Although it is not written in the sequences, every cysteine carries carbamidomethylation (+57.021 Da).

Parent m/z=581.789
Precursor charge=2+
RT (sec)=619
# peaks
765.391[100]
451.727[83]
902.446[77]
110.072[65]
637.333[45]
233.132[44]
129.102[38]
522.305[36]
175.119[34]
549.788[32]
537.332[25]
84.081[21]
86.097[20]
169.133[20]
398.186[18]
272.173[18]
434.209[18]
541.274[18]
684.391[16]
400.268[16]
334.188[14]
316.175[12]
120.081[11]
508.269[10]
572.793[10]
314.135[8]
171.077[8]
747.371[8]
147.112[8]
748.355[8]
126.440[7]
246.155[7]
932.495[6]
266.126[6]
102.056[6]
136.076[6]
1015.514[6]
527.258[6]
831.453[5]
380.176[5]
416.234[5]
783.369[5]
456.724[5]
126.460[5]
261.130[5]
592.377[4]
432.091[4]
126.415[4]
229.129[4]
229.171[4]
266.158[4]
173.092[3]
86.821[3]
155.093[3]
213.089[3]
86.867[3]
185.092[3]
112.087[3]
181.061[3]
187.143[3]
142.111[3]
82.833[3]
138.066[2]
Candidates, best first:
* M[Oxidation]IHQDYIAR (prob. 99%)
Modifications: oxidation on M1
Calculated monoisotopic mass: 1161.5601 Da
Share of listed intensity explained: 64%
Backbone bonds with an ion: 7 of 8
Precursor neutral mass: 1161.563 Da
Stretches of unproven order: Y6-I7
Peak annotations:
y6 765.39
y7²⁺ 451.73
y7 902.45
immonium H 110.07
y5 637.33
a2 233.13
y4 522.31
y1 175.12
prec-CH4SO²⁺ 549.79
immonium L/I 86.10
b3 398.19
b3-CH4SO 334.19
y8²⁺ 508.27
y6-H2O 747.37
y6-NH3 748.36
y2 246.16
int. HQ 266.13
immonium Y 136.08
b3-H2O 380.18
b2 261.13
y2-NH3 229.13
immonium R-NH3 112.09

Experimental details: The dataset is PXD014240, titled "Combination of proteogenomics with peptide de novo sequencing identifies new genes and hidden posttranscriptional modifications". The sample is from Sordaria macrospora. Experimental condition: strain: R19027 (wild type); genotype: wild type; genome: PRJNA391581; material: mycelium; time: 7 days; medium: BMM liquid medium; method: trypsin digestion, pH 8. Proteins were cut into peptides with trypsin.